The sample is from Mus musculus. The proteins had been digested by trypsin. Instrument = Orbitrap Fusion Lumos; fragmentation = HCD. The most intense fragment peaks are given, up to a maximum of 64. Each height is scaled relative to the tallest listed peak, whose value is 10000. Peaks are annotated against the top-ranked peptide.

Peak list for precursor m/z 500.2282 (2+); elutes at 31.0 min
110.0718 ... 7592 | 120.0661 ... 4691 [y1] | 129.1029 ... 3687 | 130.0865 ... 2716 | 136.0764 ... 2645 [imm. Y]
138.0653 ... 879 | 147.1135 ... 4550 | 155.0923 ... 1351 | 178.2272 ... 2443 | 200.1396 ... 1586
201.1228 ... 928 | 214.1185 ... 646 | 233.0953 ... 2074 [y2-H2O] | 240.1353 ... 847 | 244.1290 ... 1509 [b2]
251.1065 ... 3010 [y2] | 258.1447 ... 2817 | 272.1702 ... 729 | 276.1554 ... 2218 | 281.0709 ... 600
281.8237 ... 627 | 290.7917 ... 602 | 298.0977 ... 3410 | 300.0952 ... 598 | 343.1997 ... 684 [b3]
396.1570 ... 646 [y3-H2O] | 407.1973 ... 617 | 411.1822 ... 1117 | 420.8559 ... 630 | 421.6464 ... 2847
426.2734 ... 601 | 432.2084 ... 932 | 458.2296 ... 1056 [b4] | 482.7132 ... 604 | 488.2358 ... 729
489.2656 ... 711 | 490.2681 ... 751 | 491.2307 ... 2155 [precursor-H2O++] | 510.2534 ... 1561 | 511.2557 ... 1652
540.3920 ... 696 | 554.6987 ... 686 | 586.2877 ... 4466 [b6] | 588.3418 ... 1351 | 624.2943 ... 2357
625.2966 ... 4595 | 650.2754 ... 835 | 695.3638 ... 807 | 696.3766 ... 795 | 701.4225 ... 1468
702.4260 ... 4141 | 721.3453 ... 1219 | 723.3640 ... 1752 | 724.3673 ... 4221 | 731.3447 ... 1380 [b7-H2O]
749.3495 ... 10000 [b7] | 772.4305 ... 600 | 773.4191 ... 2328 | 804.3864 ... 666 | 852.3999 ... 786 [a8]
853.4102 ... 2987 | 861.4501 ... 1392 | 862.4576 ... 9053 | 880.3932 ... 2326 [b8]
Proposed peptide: KDVDGAYMT
Estimated confidence: almost certain
Monoisotopic mass: 998.4379 Da
Intensity explained: 29%
Cleavages seen: 6 of 8
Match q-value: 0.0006